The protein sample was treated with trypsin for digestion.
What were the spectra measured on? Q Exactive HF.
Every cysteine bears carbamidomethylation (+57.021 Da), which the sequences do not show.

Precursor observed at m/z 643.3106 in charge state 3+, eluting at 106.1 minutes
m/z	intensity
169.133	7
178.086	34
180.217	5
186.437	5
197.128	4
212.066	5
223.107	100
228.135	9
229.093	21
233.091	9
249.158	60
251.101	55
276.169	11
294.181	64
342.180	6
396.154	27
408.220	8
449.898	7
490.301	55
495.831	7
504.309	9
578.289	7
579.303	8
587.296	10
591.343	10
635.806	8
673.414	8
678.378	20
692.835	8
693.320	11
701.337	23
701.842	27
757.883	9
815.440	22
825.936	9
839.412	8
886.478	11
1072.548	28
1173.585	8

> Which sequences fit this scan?
YSYLNNTGEAHSTPVFK
Estimated confidence: 99%

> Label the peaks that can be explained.
  223.107 a2
  294.181 y2
  490.301 y4
  251.101 b2
  1072.548 y10
  701.842 y13(2+) 13C
  396.154 b3-H2O
  701.337 y13(2+)
  815.440 y7
  229.093 internal NN
  678.378 y6
  276.169 y2-H2O
  886.478 y8
  591.343 y5
  587.296 y11(2+)
  228.135 internal LN
  233.091 b2-H2O
  757.883 y14(2+)
  1173.585 y11
  839.412 y15(2+)
  408.220 y7(2+)
  692.835 y13-NH3(2+)
  635.806 y12-NH3(2+)
  578.289 y11-H2O(2+)
  197.128 y3(2+)

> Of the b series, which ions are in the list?
b2.

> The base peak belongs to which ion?
Assignment for m/z 223.107: a2, i.e. the first 2 residues (YS), charge 1+, minus CO.

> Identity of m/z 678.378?
That peak, m/z 678.378, is y6: the last 6 residues (STPVFK), charge 1+.